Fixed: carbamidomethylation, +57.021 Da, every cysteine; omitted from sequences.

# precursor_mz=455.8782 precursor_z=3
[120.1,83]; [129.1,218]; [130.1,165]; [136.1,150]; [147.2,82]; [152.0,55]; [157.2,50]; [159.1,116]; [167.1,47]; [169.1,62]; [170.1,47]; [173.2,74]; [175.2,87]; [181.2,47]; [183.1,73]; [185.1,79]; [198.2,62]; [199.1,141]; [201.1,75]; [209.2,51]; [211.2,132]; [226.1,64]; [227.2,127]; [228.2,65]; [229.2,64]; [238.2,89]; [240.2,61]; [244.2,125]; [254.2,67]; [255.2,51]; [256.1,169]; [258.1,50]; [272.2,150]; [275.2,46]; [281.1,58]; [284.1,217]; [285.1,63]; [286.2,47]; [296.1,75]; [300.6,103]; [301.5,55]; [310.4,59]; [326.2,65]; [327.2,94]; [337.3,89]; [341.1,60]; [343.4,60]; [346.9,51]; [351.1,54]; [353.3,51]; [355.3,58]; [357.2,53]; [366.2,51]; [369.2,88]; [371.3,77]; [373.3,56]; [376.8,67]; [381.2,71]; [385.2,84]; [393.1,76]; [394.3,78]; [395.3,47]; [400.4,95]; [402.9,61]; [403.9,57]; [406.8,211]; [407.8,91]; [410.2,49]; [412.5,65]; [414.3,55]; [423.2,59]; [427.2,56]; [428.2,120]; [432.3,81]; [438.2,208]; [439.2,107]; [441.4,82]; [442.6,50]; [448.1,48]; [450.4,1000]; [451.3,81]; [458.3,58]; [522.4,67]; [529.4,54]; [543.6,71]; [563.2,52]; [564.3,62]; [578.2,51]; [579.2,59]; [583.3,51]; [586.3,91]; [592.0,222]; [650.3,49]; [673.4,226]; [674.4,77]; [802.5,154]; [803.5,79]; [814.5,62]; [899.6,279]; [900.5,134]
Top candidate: LS(+79.97)WPESEGKPR (secure)
Elemental formula: C57H89N16O21P | Calculated mass: 1364.6126 Da | Matched intensity: 20% | Bonds covered: 8 of 10 | From protein: Arf-GAP with GTPase, ANK repeat and PH domain-containing protein 2 (AGAP2, Q99490) | Residues: 210-220 | Species: Homo sapiens | Measured neutral mass: 1364.613 Da | Order not fixed by the main ion series: L1-S2, E7-G8
Fragment matches:
- 159.1: immonium W
- 175.2: y1
- 183.1: b2-H3PO4
- 272.2: y2
- 281.1: b2
- 337.3: y6++
- 369.2: b3-H3PO4
- 400.4: y3
- 564.3: b4
- 586.3: y5
- 673.4: y6
- 674.4: y6 M+1
- 802.5: y7
- 803.5: y7 M+1
- 899.6: y8
- 900.5: y8 M+1

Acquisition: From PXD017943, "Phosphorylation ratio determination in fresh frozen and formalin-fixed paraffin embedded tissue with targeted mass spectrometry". Sample source (organism): Homo sapiens. Recorded for this sample: material: fresh frozen brain tissue; clinical group: normal brain. The data come from Orbitrap Fusion Lumos. Fragment tolerance: 0.5 m/z.